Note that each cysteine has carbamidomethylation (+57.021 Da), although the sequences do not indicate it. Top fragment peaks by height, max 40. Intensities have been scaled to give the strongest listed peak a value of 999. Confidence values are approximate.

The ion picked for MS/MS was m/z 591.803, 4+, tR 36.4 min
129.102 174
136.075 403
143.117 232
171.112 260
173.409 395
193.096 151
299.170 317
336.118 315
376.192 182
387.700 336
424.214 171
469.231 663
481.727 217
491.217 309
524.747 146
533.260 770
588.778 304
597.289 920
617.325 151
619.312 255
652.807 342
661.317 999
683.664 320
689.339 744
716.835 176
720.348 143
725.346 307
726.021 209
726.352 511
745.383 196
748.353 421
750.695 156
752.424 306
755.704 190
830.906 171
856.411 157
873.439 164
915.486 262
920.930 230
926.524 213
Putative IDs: {"VAQPKEVYQQQQYGSGGR[+14.0157]GNR": 0.75, "VAQPKEVYQQQQYGSGGRGNR[+14.0157]": 0.05}
Precursor neutral mass: 2363.183 Da
Ions assigned for the leading candidate:
129.102 174 none
136.075 403 immonium Y
143.117 232 a2
171.112 260 b2
173.409 395 none
193.096 151 none
299.170 317 b3
336.118 315 none
376.192 182 none
387.700 336 y8(2+)
424.214 171 none
469.231 663 y9(2+)
481.727 217 none
491.217 309 none
524.747 146 y10-17(2+)
533.260 770 y10(2+)
588.778 304 y11-17(2+)
597.289 920 y11(2+)
617.325 151 internal PKEVY
619.312 255 none
652.807 342 y12-17(2+)
661.317 999 y12(2+)
683.664 320 none
689.339 744 y18(3+)
716.835 176 y13-17(2+)
720.348 143 none
725.346 307 y13(2+)
726.021 209 none
726.352 511 none
745.383 196 internal PKEVYQ
748.353 421 none
750.695 156 none
752.424 306 b7
755.704 190 y20(3+)
830.906 171 none
856.411 157 y15(2+)
873.439 164 none
915.486 262 b8
920.930 230 y16(2+)
926.524 213 none

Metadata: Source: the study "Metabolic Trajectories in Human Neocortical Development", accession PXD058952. The sample derives from Homo sapiens. The proteins were cleaved with trypsin. Note that the data were acquired on Orbitrap Fusion with HCD fragmentation.